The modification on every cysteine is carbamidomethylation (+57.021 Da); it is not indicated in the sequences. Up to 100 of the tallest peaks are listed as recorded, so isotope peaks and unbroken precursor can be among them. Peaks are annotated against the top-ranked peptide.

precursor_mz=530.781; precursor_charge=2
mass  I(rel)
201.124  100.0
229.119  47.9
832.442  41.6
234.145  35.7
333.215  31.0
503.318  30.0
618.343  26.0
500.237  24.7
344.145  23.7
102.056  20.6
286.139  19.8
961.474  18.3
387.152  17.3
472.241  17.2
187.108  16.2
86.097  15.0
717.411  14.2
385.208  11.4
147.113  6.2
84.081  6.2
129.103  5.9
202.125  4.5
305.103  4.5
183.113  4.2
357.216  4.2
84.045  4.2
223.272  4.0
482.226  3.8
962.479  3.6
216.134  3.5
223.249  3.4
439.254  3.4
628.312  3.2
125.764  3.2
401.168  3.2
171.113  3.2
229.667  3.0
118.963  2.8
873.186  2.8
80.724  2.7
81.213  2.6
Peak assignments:
m/z 84.045: imm E-H2O
m/z 84.081: imm K-NH3
m/z 86.097: imm L/I
m/z 102.056: imm E
m/z 129.103: y1-H2O
m/z 147.113: y1
m/z 171.113: internal-GL
m/z 187.108: internal-VS
m/z 201.124: a2
m/z 202.125: a2+i
m/z 216.134: y2-H2O
m/z 229.119: b2
m/z 234.145: y2
m/z 286.139: internal-DGL
m/z 333.215: y3
m/z 344.145: b3
m/z 357.216: internal-GLVS
m/z 385.208: internal-VDGL
m/z 387.152: internal-DVDG
m/z 472.241: y9-H2O^2
m/z 503.318: y5
m/z 618.343: y6
m/z 717.411: y7
m/z 832.442: y8
m/z 961.474: y9
m/z 962.479: y9+i
Interpretation: VEDVDGLVSK (high, 99%)
PTMs: none; Chemical formula: C45H77N11O18; Monoisotopic mass: 1059.5448 Da; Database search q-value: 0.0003; Protein: Probable electron transfer flavoprotein subunit beta (SMACR_04787, A0A8S9A5B2); Protein positions: 305-314; Protein's organism: Sordaria macrospora

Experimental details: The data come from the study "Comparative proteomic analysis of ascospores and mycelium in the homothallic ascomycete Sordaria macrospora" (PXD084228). Source species: Sordaria macrospora. Conditions of this sample: genotype: wild type; medium: SWG medium. Digestion: trypsin. For these measurements the instrument was Q Exactive HF and fragmentation was done by HCD.